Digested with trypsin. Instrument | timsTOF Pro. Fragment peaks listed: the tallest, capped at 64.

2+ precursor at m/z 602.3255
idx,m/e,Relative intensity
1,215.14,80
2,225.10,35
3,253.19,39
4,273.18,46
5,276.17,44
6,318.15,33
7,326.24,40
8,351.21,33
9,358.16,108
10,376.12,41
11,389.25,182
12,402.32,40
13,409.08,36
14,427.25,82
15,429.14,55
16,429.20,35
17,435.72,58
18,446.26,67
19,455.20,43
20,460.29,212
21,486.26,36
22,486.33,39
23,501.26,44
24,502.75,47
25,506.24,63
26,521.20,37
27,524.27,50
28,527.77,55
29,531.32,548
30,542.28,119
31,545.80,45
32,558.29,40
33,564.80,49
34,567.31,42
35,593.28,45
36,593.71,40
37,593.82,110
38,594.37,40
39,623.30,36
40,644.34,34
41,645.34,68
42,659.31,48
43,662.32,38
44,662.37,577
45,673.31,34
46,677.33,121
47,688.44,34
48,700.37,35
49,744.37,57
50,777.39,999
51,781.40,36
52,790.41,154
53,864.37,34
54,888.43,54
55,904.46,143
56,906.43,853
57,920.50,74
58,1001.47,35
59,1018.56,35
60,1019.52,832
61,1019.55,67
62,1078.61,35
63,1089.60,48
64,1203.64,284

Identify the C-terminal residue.
Arginine [R].

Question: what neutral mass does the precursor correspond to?
Taking the proton mass 1.00728 off the m/z and then multiplying by 2 gives 1202.636 Da.

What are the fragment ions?
276.17: y2
389.25: y3
460.29: y4
531.32: y5
662.37: y6
777.39: y7
906.43: y8
1019.52: y9
427.25: b4
542.28: b5
673.31: b6
744.37: b7
644.34: y6-H2O
645.34: y6-NH3
888.43: y8-H2O
501.26: y9-H2O²⁺
558.29: y10-NH3²⁺
524.27: b5-H2O
593.82: precursor-NH3²⁺
1203.64: precursor
215.14: internal LT
358.16: internal LED

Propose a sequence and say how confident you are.
- ALLEDMAALTR: 99%